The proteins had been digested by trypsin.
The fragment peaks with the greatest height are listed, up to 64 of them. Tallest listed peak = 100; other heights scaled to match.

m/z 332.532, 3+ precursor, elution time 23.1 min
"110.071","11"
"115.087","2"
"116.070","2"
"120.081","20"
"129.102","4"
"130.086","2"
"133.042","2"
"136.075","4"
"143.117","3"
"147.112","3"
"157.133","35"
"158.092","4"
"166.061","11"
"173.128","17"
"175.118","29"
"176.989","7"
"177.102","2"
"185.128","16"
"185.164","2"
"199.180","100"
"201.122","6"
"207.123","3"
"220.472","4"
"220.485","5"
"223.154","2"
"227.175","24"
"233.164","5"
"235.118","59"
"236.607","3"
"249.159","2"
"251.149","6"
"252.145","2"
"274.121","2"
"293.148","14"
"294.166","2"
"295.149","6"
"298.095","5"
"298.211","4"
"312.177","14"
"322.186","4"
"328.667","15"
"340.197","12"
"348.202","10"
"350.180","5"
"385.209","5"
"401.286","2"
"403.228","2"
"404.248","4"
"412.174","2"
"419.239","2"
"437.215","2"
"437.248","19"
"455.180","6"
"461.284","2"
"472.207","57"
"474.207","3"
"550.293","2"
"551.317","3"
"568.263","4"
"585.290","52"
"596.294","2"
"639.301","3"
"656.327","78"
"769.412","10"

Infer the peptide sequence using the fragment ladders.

In neutral form, the 3+ precursor at m/z 332.532 has a mass of 994.574 Da.

y ions, from the C-terminus, starting at water plus a proton (19.018):
y1 175.118: +156.100 = R
y2 312.177: +137.059 = H
y3 472.207: +160.030 = C(+57.02)
y4 585.290: +113.083 = L/I
y5 656.327: +71.037 = A
y6 769.412: +113.085 = L/I
Spacing between the final y ion and MH+: 226.17 = a gap consistent with L/I + L/I

The steps fix (226.17 Da)LALC[+57.0215]HR, where a mass stands for residues that they leave open. L is written for L/I.

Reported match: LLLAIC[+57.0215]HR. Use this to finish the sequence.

LL weighs 226.168, for the gap of 226.17.
The whole peptide comes to 994.575 Da, against 994.574 measured.

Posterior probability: 99%
Peak annotations: 110.071 imm. H, 133.042 imm. C(cam), 157.133 int(LA-CO), 158.092 y1-NH3, 175.118 y1, 185.128 int(LA), 199.180 a2, 227.175 b2, 236.607 y3^2, 274.121 int(IC[+57.0215]), 293.148 y4^2, 294.166 y2-H2O, 295.149 y2-NH3, 298.095 int(C[+57.0215]H), 298.211 int(LLA), 312.177 y2, 328.667 y5^2, 385.209 y6^2, 455.180 y3-NH3, 472.207 y3, 568.263 y4-NH3, 585.290 y4, 639.301 y5-NH3, 656.327 y5, 769.412 y6